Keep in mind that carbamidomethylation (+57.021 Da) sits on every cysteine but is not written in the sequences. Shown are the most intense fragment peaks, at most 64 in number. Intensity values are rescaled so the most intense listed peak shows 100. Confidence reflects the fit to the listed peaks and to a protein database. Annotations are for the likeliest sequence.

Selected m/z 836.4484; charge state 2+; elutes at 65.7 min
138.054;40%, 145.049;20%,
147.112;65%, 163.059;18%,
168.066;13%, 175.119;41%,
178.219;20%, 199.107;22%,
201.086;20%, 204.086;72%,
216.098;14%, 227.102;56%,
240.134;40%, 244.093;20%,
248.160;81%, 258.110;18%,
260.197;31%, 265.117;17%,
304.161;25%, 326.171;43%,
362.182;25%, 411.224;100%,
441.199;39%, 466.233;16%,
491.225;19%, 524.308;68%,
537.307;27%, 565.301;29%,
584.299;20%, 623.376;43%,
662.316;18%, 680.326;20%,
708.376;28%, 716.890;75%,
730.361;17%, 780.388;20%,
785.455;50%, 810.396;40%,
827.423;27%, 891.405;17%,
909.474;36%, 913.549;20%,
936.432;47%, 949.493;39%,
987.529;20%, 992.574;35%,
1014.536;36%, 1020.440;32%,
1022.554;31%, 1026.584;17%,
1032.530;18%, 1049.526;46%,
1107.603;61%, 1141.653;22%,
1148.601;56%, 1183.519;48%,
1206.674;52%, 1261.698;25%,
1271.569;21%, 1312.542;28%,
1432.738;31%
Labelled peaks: 147.112 y1, 248.160 y2, 411.224 y3, 524.308 y4, 623.376 y5, 992.574 y8, 1107.603 y9, 1206.674 y10, 716.890 y12++, 240.134 b2, 466.233 b4, 565.301 b5, 680.326 b6, 936.432 b8, 1049.526 b9, 1148.601 b10, 708.376 y12-NH3++, 662.316 b6-H2O, 537.307 a5, 199.107 internal PE-CO, 216.098 internal DQ-CO, 227.102 internal PE, 244.093 internal DQ, 265.117 internal YT, 326.171 internal PEV, 441.199 internal PEVD
Peptide call: [-17.0265]-QKPEVDQQIVIYTK
Probability: 99%
Modifications: cyclisation to pyroglutamate on the N-terminus
Formula: C76H122N18O24
Calculated monoisotopic mass: 1670.8879 Da
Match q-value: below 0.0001
Source protein: Tetraspanin-5 (TSPAN5, P62079)
Protein positions: 206-219
Measured neutral mass: 1670.882 Da
Order taken from the database: Q1-K2, P3-E4

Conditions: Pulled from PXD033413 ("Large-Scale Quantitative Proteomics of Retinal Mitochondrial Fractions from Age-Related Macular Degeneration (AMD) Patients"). Sample origin: Homo sapiens. Sample conditions: material: retinal pigment epithelium, organelle-enriched fraction; clinical group: early AMD (Minnesota Grading System stage 2). The proteins had been digested by trypsin. Mass spectrometer used: Orbitrap Fusion Lumos.